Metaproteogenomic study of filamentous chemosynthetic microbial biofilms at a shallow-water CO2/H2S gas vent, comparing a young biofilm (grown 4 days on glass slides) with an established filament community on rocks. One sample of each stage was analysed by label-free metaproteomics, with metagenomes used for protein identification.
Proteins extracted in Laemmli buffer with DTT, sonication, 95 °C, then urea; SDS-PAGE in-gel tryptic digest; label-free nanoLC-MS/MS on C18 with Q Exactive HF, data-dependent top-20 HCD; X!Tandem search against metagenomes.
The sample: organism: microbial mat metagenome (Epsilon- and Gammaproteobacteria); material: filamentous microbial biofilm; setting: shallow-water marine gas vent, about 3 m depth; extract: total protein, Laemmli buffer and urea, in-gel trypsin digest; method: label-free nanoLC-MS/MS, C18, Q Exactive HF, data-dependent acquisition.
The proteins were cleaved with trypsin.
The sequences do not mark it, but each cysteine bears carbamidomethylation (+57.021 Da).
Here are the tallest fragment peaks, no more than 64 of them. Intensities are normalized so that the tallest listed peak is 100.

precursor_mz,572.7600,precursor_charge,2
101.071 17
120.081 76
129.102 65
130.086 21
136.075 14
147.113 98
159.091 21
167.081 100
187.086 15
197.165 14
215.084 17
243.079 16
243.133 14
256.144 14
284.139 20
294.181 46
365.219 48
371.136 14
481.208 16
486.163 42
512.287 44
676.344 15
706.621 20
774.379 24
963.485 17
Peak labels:
147.113 y1
294.181 y2
365.219 y3
512.287 y4
774.379 y6
243.079 b2
371.136 b3
486.163 b4
129.102 y1-H2O
130.086 y1-NH3
215.084 a2
481.208 internal DFFA
101.071 Imm-Q
120.081 Imm-F
Match: [Gln->pyro-Glu]-QMQDFFAFK
Chance of being right: 99%
Other possibilities: none
Mods: cyclisation to pyroglutamate on the N-terminus | Calculated monoisotopic mass: 1143.5059 Da | Explained intensity: 67% | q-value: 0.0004 | Neutral mass: 1143.505 Da | Order not shown by the fragments: Q1-M2